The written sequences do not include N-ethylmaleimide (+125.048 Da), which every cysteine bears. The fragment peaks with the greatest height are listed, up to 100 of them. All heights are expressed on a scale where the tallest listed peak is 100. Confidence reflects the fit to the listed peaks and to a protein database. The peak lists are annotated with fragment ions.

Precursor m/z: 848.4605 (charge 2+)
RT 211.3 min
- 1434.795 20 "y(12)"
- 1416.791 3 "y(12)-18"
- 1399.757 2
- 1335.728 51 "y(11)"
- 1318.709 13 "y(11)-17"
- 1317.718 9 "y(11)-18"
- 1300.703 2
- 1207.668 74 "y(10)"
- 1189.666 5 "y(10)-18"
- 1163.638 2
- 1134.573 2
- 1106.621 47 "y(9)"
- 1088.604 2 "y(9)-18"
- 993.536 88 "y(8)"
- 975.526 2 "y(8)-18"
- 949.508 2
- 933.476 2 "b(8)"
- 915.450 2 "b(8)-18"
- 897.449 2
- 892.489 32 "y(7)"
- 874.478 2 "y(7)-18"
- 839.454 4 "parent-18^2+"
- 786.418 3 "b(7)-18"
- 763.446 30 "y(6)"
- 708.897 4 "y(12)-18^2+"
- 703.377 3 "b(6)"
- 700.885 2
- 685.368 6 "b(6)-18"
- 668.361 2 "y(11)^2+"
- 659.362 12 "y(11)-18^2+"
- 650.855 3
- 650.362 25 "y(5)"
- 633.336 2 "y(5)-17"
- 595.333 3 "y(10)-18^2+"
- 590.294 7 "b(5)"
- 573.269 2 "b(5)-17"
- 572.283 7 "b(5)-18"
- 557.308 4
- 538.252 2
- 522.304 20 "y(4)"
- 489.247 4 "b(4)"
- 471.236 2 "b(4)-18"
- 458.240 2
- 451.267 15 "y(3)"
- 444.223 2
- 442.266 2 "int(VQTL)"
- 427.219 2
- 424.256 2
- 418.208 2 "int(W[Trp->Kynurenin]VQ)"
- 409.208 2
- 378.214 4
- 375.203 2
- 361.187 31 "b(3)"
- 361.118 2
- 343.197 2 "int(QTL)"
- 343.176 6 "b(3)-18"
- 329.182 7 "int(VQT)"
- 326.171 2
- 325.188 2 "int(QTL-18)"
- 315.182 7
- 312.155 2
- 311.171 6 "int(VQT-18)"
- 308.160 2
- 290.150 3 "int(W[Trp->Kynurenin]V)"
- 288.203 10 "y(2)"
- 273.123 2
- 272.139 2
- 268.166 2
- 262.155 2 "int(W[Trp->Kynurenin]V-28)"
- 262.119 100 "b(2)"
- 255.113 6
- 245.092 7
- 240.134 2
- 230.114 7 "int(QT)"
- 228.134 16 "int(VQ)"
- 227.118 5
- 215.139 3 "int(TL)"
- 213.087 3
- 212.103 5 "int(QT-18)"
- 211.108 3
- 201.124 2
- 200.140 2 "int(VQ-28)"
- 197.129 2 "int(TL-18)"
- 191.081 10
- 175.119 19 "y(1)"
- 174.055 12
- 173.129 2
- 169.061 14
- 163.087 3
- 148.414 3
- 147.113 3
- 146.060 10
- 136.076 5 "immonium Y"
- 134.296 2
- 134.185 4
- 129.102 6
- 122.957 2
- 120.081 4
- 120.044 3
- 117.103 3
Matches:
* AW[Trp->Kynurenin]VQTLTELQAYIR | probable, 90%
Chemical formula: C77H122N20O23
Mass error: +4.3 ppm
Explained intensity: 82%
Backbone bonds with an ion: 12 of 13
Source protein: Adenylyl cyclase-associated protein (capt, Q9VPX6)
Residues: 503-516
Organism: Drosophila melanogaster
Observed mass: 1694.906 Da

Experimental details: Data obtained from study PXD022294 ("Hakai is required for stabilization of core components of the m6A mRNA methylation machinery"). Species: Drosophila melanogaster. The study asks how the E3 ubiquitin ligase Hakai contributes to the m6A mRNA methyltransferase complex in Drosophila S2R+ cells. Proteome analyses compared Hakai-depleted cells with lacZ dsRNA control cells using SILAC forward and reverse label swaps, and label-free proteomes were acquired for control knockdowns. Sample details: strain: S2R+; material: cells; genotype: control knockdown (lacZ dsRNA). Proteins were subjected to digestion with trypsin. Fragmentation was carried out by HCD, with Q Exactive Plus as the instrument.